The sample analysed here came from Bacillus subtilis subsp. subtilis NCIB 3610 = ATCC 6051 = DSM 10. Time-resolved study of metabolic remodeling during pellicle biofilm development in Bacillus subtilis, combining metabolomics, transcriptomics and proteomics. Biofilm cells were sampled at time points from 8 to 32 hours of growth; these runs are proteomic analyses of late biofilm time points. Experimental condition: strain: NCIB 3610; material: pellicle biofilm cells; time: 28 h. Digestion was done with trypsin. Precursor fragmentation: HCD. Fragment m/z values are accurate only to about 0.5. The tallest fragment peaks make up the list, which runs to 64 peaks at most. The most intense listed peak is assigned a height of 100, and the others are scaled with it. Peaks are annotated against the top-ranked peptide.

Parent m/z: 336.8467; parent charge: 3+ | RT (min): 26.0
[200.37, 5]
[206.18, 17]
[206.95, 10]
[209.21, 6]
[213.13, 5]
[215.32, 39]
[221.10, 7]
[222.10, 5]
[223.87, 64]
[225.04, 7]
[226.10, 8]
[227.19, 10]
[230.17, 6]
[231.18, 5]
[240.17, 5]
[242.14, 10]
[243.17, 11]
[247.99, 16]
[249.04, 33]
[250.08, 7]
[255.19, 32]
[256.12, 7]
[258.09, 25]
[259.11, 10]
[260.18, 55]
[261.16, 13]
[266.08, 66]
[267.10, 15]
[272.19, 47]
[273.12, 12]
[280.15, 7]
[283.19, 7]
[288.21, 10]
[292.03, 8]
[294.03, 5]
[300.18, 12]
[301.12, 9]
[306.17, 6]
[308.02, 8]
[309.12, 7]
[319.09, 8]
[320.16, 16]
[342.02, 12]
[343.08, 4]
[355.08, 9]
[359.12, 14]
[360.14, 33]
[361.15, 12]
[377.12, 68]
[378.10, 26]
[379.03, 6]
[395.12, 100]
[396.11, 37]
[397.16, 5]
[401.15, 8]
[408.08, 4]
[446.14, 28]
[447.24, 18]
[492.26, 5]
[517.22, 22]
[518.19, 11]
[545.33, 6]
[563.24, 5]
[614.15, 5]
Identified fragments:
ion	m/z
y2	260.18
y3	446.14
y4	517.22
b2	266.08
b3	395.12
b4	492.26
b5	563.24
y2-H2O	242.14
y2-NH3	243.17
b2-NH3	249.04
b3-H2O	377.12
b3 iso1	396.11
y4 iso1	518.19
Potential peptides:
1) HQEPAWLK, 0.95
Mods: none
Elemental formula: C47H69N13O12
Calculated mass: 1007.5189 Da
Mass error: -0.6 ppm
Bond coverage: 5 of 7
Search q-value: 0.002
From protein: Iron-sulfur cluster assembly protein SufD (sufD, O32165)
Residues: 21-28
Observed mass: 1007.518 Da
Stretches of unproven order: H1-Q2, L7-K8